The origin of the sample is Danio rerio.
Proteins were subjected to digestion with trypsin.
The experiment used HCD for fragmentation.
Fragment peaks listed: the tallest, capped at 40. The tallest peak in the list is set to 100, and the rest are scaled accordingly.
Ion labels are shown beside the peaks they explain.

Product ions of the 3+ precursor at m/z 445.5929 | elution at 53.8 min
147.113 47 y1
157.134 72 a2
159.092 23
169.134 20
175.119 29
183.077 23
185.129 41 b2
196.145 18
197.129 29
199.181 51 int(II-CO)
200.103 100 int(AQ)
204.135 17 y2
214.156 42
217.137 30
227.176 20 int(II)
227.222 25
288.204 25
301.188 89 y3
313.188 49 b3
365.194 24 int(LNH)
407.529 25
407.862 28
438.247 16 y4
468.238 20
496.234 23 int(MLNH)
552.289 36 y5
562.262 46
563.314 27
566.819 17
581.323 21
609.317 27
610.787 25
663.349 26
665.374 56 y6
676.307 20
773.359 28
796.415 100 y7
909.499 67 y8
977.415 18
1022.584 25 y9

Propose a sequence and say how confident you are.
IAQIIMLNHPGK [99%]